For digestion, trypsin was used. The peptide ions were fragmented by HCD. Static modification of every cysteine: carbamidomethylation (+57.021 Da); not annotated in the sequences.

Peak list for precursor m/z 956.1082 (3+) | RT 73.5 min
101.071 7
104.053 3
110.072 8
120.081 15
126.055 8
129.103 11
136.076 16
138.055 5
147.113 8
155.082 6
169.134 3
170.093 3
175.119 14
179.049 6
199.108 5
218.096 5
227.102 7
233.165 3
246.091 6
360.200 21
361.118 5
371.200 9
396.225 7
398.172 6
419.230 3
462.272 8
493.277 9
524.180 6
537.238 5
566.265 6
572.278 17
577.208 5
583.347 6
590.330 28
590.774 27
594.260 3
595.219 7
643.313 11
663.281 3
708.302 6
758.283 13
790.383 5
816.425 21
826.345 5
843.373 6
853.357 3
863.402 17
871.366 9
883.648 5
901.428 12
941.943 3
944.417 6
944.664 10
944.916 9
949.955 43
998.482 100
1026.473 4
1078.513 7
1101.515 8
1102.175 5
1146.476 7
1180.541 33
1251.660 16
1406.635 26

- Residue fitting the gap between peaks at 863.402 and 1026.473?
  With a residue mass of 163.063, tyrosine (Y) matches the gap of 163.071.

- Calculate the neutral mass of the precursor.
  2865.303 Da, calculated as (m/z − 1.00728) × 3.

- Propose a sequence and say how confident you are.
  {"GGMDYAYIPPPGLQPEPGYGYAPN(+0.98)QGR": 0.98}

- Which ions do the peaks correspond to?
  998.48 y19(2+), 949.96 y18(2+), 1180.54 y11, 590.33 int. PPPGLQ, 590.77 y11(2+), 1406.64 y13, 360.20 y3, 572.28 y5, 863.40 y8, 136.08 Y immonium, 175.12 y1, 758.28 b7, 901.43 y17(2+), 643.31 y6, 871.37 b8, 493.28 int. PPGLQ, 462.27 int. PPPGL, 101.07 Q immonium, 227.10 int. PE, 396.23 int. PGLQ, 595.22 b6, 155.08 int. PG, 246.09 b3, 843.37 a8, 398.17 int. YAY, 524.18 b5, 577.21 b6-H2O, 361.12 b4, 218.10 a3, 199.11 int. PE-CO, 1026.47 y9, 853.36 b8-H2O, 104.05 M immonium

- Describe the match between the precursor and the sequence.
  Using the theoretical m/z of 956.1096, one obtains an error of -1.4 ppm.

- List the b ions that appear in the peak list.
  b3, b4, b5, b6, b7 and b8.

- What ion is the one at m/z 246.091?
  The peak at m/z 246.091 is b3: the first 3 residues (GGM), charge 1+.